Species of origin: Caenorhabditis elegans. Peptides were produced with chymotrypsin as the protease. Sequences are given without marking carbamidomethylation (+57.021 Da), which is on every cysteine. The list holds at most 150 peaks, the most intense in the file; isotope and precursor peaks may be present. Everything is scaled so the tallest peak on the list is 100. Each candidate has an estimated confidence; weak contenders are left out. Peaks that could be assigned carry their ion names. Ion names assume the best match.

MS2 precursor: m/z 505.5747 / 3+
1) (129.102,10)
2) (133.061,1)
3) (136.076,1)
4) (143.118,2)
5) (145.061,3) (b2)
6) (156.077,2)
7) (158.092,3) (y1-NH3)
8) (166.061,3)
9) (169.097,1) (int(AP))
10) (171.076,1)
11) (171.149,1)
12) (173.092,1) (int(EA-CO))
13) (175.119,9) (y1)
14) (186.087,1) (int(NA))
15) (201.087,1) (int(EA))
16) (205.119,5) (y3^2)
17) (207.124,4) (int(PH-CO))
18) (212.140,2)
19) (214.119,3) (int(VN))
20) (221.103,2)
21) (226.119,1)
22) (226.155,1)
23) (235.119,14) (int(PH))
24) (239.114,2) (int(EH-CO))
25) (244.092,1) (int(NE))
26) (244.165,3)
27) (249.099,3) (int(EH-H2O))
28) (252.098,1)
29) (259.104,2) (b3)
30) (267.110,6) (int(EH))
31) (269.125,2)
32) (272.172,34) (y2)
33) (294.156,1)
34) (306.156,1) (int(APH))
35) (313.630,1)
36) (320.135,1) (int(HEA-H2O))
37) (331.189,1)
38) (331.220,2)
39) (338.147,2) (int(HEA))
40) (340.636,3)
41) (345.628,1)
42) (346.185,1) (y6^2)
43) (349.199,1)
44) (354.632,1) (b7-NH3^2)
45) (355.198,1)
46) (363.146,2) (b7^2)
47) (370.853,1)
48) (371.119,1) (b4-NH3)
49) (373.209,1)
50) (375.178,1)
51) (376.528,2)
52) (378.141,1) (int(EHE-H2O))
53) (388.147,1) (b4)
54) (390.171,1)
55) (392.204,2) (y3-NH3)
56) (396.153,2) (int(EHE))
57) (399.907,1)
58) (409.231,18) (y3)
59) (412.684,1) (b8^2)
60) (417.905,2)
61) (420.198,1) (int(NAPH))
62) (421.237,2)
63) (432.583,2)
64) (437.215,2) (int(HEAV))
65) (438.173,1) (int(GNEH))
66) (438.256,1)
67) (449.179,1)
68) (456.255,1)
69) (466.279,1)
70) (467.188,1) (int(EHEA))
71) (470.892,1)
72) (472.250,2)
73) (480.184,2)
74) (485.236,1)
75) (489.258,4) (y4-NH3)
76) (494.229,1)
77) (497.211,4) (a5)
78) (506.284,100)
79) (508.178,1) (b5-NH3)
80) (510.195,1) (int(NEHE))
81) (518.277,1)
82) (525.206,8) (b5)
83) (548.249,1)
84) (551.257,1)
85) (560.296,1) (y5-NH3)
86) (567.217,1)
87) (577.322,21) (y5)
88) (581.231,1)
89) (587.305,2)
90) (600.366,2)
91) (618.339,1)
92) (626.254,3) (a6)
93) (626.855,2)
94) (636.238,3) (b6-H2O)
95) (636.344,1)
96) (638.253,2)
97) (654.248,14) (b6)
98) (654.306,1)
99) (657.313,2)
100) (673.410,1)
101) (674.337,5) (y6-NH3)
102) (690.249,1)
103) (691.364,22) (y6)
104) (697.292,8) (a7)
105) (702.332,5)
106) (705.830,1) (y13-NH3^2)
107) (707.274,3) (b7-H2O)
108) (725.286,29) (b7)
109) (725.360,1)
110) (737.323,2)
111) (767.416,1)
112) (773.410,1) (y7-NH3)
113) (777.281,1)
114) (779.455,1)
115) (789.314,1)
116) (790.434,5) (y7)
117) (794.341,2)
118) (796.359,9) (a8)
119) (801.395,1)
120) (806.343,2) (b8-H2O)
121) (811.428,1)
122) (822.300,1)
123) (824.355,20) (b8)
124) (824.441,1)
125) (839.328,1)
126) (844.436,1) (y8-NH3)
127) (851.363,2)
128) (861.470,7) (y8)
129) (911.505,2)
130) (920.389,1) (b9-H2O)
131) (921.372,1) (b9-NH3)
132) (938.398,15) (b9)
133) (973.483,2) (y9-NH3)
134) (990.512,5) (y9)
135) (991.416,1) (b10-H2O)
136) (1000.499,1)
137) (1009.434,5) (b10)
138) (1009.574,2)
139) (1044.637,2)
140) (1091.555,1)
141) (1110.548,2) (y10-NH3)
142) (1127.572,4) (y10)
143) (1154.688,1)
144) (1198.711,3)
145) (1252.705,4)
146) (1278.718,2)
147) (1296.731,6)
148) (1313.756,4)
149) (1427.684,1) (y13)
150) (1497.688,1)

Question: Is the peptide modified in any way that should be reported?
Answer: None to report.

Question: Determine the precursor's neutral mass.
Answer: The calculation (m/z − 1.00728) × 3 returns 1513.702 Da.

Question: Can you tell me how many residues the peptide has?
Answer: A total of 14 residues.

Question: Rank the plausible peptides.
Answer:
1. SGNEHEAVNAPHPR [0.99]

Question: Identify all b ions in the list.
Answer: b2, b3, b4, b5, b6, b7, b8, b9 and b10.

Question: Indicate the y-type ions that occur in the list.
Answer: y1, y2, y3, y5, y6, y7, y8, y9, y10 and y13.

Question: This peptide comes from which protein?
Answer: Isocitrate dehydrogenase [NAD] subunit, mitochondrial (idhg-1, Q20049), residues 172 to 185.

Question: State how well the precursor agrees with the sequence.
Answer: Error 0.0 ppm vs. calculated m/z 505.5747.